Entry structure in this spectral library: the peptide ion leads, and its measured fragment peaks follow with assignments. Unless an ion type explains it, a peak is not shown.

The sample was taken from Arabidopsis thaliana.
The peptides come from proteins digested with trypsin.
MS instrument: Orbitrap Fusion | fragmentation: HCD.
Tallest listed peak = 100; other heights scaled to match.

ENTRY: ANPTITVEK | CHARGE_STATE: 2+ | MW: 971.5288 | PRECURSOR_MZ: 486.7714
mz;relative abundance;assignment
84.081;4;imm K-17
86.096;3;imm L/I
102.055;2;imm E
129.102;8;y1-18
130.086;6;y1-17
147.113;12;y1
158.092;9;a2
169.061;36;b2-17
171.113;13;internal-PT-28
173.128;2;internal-TV-28
181.097;7;internal-PT-18
186.087;35;b2
187.144;2;internal-TI-28
197.129;2;internal-TI-18
199.108;16;internal-PT
201.123;3;internal-TV
215.139;3;internal-TI
258.145;8;y2-18
266.114;3;b3-17
276.156;13;y2
294.182;8;internal-PTI-18
298.177;2;internal-TIT-18
312.192;6;internal-PTI
316.187;2;internal-TIT
330.166;3;internal-TVE
367.162;2;b4-17
375.224;12;y3
385.229;4;y7-18^2+
394.232;100;y7^2+
413.240;12;internal-PTIT
442.247;2;y8-18^2+
443.250;2;internal-ITVE
476.273;32;y4
478.258;2;precursor-17^2+
512.308;6;internal-PTITV
589.355;31;y5
641.350;6;internal-PTITVE
672.392;4;y6-18
690.402;43;y6
769.444;7;y7-18
787.454;72;y7
END
Estimated confidence: secure